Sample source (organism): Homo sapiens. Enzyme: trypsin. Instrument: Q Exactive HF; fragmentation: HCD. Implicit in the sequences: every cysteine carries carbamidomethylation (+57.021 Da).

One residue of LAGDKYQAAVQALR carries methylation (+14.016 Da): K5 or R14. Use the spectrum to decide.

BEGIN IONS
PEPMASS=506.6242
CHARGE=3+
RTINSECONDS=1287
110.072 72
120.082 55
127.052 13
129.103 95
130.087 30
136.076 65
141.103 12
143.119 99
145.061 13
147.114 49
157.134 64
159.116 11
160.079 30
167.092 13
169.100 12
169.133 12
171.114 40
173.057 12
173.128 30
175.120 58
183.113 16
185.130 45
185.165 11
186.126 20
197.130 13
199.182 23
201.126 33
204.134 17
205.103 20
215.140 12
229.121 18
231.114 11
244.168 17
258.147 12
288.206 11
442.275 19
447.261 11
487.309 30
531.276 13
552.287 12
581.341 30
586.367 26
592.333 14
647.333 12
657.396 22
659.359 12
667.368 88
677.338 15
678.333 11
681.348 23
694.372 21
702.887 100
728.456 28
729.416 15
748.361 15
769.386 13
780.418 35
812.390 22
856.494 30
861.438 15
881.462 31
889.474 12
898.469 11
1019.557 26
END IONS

The peptide is LAGDK[Methyl]YQAAVQALR, with the modification on K5. For y(1) at 175.120, y(7) at 728.456 and y(8) at 856.494, K5 gives a match and placement on R14 gives none.

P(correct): 85%
Interpreted peaks: 136.076 (immonium Y); 157.134 (a(2)); 175.120 (y(1)); 185.130 (b(2)); 288.206 (y(2)); 581.341 (y(10)++); 586.367 (y(5)); 657.396 (y(6)); 667.368 (y(12)++); 694.372 (y(13)-NH3++); 702.887 (y(13)++); 728.456 (y(7)); 856.494 (y(8)); 861.438 (b(8)); 1019.557 (y(9))